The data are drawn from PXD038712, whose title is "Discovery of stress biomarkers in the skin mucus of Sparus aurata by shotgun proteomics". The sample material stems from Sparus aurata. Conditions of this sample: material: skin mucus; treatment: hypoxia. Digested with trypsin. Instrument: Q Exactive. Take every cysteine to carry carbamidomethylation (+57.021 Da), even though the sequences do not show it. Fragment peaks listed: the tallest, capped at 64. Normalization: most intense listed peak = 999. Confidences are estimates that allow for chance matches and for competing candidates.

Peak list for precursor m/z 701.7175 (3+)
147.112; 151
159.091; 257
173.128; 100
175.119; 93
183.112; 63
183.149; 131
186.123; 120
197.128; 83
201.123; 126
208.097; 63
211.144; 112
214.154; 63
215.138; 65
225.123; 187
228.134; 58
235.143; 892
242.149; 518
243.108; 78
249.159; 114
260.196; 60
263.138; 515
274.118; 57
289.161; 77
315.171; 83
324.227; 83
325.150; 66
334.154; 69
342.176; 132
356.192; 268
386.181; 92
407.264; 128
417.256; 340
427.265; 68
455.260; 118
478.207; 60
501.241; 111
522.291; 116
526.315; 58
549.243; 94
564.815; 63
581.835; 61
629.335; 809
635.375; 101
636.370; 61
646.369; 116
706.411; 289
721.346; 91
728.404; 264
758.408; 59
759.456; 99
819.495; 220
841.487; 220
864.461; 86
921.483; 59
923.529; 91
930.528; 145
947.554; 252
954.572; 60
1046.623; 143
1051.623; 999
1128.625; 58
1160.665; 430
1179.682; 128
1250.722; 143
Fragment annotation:
- 147.11: y(1)
- 417.26: y(3)
- 629.34: y(5)
- 315.17: y(5) 2+
- 728.40: y(6)
- 841.49: y(7)
- 954.57: y(8)
- 1051.62: y(9)
- 526.32: y(9) 2+
- 1179.68: y(10)
- 1250.72: y(11)
- 864.46: y(15) 2+
- 263.14: b(2)
- 356.19: y(6)-NH3 2+
- 581.84: y(10)-NH3 2+
- 235.14: a(2)
- 183.15: internal PL-CO
- 197.13: internal VP
- 211.14: internal PL
- 324.23: internal PLL
- 334.15: internal FW
- 386.18: internal WAQ
- 478.21: internal GSFW
- 159.09: imm(W)
Assignment: VYIGSFWAQPLLVPDNRK
Probability: 99%
Mods: none
Chemical formula: C100H151N25O25
Precursor error: -0.3 ppm
Bonds covered: 11 of 17
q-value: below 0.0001
Protein match: EH domain-containing protein 1 (EHD1, A0A671WGY5)
Position in protein: 247-264
Taxon: Sparus aurata
Measured neutral mass: 2102.131 Da
Residues the ladder does not order: V1-Y2, G4-W7, P14-D15, N16-R17
Further peaks fit a co-eluting peptide: LQNVQIALDFLK [z=2] - b(2) 242.15, y(2) 260.20, y(3) 407.26, b(4) 455.26, y(4) 522.29, y(5) 635.38, y(6) 706.41, y(7) 819.50, y(8) 947.55, y(9) 1046.62, y(10) 1160.67